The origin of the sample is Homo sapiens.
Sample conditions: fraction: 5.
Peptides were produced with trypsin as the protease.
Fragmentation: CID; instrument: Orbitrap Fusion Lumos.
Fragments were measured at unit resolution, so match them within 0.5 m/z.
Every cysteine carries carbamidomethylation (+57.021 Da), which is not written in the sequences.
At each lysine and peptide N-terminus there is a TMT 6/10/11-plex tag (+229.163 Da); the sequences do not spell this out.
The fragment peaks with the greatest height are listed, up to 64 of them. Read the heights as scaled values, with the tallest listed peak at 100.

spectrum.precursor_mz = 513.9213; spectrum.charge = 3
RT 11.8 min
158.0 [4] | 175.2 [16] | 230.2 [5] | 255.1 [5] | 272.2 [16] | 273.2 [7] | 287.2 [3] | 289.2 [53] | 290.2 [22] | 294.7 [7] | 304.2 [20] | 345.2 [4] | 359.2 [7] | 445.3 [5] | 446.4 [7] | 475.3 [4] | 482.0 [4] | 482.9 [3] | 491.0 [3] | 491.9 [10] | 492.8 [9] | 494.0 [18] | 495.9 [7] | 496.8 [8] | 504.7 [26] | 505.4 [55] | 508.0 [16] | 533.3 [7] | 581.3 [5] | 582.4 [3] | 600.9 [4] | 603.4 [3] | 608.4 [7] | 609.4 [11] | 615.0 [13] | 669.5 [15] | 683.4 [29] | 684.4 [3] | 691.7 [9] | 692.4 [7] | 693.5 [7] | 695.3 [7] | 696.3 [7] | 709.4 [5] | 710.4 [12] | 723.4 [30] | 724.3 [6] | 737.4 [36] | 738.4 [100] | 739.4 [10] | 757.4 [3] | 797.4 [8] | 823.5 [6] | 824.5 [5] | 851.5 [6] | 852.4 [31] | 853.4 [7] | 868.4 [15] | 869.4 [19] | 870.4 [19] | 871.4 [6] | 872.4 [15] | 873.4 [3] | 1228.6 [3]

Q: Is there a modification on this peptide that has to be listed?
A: No, nothing to report.

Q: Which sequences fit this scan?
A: SRDEGYQYHR - high

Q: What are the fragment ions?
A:
175.2,y1
475.3,y3
823.5,y6
294.7,b3++
359.2,b4++
533.3,b7++
1228.6,b8
615.0,b8++
683.4,b9++
158.0,y1-NH3
289.2,a1
445.3,a2
508.0,p-H2O+++

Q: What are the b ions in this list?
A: b3, b4, b7, b8 and b9.

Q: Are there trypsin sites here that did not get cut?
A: 1 left uncut: after R2.

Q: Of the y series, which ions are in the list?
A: y1, y3 and y6.

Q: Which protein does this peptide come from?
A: OTU domain-containing protein 4 (OTUD4, Q01804), residues 1080 to 1089.